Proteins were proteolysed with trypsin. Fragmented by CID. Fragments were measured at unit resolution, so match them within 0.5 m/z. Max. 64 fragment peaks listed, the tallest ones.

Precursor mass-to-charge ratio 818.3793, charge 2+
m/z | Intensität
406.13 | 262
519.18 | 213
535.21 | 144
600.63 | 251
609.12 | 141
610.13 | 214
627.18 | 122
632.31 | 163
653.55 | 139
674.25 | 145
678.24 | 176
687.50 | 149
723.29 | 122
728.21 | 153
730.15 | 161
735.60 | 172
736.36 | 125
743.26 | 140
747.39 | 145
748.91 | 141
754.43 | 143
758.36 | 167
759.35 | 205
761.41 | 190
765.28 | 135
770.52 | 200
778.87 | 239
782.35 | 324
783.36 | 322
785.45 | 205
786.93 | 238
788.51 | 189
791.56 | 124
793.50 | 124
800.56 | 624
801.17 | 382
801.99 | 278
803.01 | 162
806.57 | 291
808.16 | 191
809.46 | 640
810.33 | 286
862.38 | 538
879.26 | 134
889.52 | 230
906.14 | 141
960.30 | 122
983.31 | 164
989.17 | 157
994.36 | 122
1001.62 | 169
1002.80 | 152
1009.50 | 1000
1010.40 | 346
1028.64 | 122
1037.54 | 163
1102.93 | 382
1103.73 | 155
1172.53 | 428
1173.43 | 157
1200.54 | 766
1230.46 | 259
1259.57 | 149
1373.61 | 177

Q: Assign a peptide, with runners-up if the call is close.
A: FDNSYFTELLSGDK (0.99)

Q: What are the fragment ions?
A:
  406.13 y4
  519.18 y5
  609.12 b5-H2O
  610.13 b5-NH3
  627.18 b5
  632.31 y6
  687.50 y12++
  761.41 y7
  809.46 p-H2O++
  862.38 y8
  1009.50 y9
  1010.40 y9 iso1
  1172.53 y10
  1173.43 y10 iso1
  1230.46 b10
  1259.57 y11
  1373.61 y12

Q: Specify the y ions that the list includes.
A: y4, y5, y6, y7, y8, y9, y10, y11 and y12.